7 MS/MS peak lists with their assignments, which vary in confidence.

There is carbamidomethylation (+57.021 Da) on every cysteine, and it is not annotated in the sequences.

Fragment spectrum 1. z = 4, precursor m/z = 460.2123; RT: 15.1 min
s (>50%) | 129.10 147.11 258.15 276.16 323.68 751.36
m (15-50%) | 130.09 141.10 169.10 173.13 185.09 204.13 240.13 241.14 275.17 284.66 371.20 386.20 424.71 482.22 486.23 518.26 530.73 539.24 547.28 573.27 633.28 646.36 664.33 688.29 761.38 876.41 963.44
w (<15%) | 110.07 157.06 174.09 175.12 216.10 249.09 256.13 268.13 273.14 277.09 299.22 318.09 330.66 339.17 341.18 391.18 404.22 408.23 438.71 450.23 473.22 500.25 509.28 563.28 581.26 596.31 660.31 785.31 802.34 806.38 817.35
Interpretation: M(+15.99)EKPASTNSDDVRDEK [0.99]
Ions assigned:
y1 147.11
y2 276.16
y3 391.18
y4 547.28
y5 646.36
y5++ 323.68
y6 761.38
y7 876.41
y7++ 438.71
y8 963.44
y8++ 482.22
y9++ 539.24
y11++ 633.28
b2 277.09
b5 573.27
b6 660.31
b6++ 330.66
y1-H2O 129.10
y1-NH3 130.09
y2-H2O 258.15
y8-H2O++ 473.22
y9-NH3++ 530.73
y10-NH3++ 581.26
b3-CH4SO 341.18
b5-CH4SO 509.28
b6-CH4SO 596.31
a2 249.09
int PA-CO 141.10
int PA 169.10
int TN 216.10
int PAS 256.13
int SDD 318.09
int DVR 371.20
int DDVR 486.23
int VRDE 500.25

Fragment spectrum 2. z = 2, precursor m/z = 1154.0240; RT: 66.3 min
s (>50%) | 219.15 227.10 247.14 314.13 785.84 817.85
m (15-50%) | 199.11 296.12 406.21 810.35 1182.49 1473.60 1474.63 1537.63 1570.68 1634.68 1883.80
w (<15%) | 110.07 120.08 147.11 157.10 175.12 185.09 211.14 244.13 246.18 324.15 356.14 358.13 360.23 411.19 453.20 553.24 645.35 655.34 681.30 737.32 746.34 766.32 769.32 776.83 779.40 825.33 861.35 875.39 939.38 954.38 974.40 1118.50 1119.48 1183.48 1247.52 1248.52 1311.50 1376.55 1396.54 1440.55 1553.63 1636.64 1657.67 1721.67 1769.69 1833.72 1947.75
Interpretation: VFLPESPPEEGWEEQM(+15.99)CVK [0.99]
Ions assigned:
y1 147.11
y2 246.18
y3 406.21
y4 553.24
y5 681.30
y6 810.35
y7 939.38
y9 1182.49
y11 1440.55
y12 1537.63
y12++ 769.32
y13 1634.68
y13++ 817.85
y14++ 861.35
y16++ 974.40
b2 247.14
b3 360.23
y6-CH4SO 746.34
y7-CH4SO 875.39
y9-CH4SO 1118.50
y12-CH4SO++ 737.32
y13-CH4SO 1570.68
y13-CH4SO++ 785.84
y15-NH3 1833.72
b6-H2O 655.34
b16-H2O 1883.80
a2 219.15
int SP-CO 157.10
int SP 185.09
int PE-CO 199.11
int LP 211.14
int PE 227.10
int PES-H2O 296.12
int PES 314.13
int PPE 324.15
int PEE 356.14
int PESP 411.19
int PPEE 453.20
F immonium 120.08

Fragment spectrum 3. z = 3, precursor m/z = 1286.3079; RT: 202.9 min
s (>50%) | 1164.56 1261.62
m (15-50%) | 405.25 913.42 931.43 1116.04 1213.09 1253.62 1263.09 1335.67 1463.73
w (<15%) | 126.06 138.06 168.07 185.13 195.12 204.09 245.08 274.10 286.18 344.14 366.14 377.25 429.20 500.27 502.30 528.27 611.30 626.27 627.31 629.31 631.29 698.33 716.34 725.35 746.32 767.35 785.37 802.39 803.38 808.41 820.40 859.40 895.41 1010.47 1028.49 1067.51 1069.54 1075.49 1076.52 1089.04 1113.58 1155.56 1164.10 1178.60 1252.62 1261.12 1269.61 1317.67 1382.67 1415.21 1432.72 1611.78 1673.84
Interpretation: HNQFTFRPLPPPPPPPHACTCARKPPPAADSLQ(+0.98)R [0.60]
Ions assigned:
y19++ 1067.51
y20++ 1116.04
y21++ 1164.56
y22++ 1213.09
y23++ 1261.62
y26++ 1415.21
y27++ 1463.73
b7 931.43
b8 1028.49
b11 1335.67
b12 1432.72
b22++ 1261.12
y18-NH3++ 1010.47
y21-H2O++ 1155.56
y23-H2O++ 1252.62
b7-H2O 913.42
b10-NH3++ 611.30
b11-H2O 1317.67
int PLPP 405.25
int PLPPP 502.30

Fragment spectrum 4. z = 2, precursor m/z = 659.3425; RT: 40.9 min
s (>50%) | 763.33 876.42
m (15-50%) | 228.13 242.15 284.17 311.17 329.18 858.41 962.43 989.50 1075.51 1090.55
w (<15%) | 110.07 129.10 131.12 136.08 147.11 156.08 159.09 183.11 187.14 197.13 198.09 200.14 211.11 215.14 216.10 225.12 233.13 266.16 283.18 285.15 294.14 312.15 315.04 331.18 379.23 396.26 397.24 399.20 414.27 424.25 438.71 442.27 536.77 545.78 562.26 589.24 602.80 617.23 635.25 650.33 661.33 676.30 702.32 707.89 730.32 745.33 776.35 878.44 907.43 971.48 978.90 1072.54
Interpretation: LNTILSNYDHK [0.99]
Ions assigned:
y1 147.11
y2 284.17
y3 399.20
y4 562.26
y5 676.30
y6 763.33
y7 876.42
y7++ 438.71
y8 989.50
y9 1090.55
y9++ 545.78
y10++ 602.80
b2 228.13
b3 329.18
b4 442.27
y1-H2O 129.10
y2-H2O 266.16
y6-H2O 745.33
y7-H2O 858.41
y9-H2O 1072.54
y9-H2O++ 536.77
b2-NH3 211.11
b3-H2O 311.17
b3-NH3 312.15
b4-H2O 424.25
a2 200.14
a4 414.27
precursor-H2O++ 650.33
int TI-CO 187.14
int TI-H2O 197.13
int NT-H2O 198.09
int TI 215.14
int NT 216.10
H immonium 110.07
Y immonium 136.08

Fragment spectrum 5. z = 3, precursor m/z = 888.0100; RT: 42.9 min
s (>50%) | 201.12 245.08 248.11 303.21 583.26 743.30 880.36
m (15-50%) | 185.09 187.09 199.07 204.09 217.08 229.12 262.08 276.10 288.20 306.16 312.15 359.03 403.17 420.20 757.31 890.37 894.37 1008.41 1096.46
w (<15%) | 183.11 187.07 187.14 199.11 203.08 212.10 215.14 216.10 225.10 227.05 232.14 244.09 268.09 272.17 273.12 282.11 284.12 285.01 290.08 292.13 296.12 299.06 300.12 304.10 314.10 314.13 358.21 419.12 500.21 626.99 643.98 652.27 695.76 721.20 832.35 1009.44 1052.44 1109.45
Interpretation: CEDIDECDILGSCSQHCYNMR [0.90]
Ions assigned:
y2 306.16
y3 420.20
y4 583.26
y5 743.30
y7 1008.41
b2 290.08
y3-NH3 403.17
a2 262.08

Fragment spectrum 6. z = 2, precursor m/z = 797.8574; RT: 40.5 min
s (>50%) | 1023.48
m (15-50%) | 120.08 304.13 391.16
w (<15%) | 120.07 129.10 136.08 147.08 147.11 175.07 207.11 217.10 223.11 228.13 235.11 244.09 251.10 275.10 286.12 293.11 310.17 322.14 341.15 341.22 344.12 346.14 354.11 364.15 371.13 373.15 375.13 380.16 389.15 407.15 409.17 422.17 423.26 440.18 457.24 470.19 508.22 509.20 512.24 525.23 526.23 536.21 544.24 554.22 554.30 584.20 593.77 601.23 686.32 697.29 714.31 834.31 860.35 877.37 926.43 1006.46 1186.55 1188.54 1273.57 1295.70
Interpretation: SSFSYPENEMIYK [0.99]
Ions assigned:
y1 147.11
y2 310.17
y3 423.26
y4 554.30
y7 926.43
y8 1023.48
y8++ 512.24
y9 1186.55
y9++ 593.77
y10 1273.57
b2 175.07
b3 322.14
b4 409.17
y1-H2O 129.10
y8-NH3 1006.46
b3-H2O 304.13
b4-H2O 391.16
b5-H2O 554.22
a2 147.08
int SF-CO 207.11
int SF-H2O 217.10
int SY-CO 223.11
int SF 235.11
int EN 244.09
int SY 251.10
int PEN 341.15
int NEM 375.13
int PENE 470.19
int PENEM 601.23
int PENEMI 714.31
F immonium 120.08
Y immonium 136.08

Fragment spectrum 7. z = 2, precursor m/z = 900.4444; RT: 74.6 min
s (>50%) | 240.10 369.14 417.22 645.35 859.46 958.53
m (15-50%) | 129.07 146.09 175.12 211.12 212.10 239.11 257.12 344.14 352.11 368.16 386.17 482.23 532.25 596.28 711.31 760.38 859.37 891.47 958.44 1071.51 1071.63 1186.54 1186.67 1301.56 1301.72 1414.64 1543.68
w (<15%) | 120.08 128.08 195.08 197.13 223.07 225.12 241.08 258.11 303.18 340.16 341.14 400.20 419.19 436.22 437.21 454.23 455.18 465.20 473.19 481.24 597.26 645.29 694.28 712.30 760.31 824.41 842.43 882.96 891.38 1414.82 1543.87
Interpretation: QQELDDLVVDLDNQR [0.90]
Ions assigned:
y1 175.12
y2 303.18
y3 417.22
b2 257.12
b3 386.17
y3-NH3 400.20
b2-H2O 239.11
b2-NH3 240.10
b3-H2O 368.16
b3-NH3 369.14
b4-H2O 481.24
b4-NH3 482.23
int LDD 344.14
int ELDD 473.19

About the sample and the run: Sample origin: Homo sapiens. Peptide fragmentation: HCD.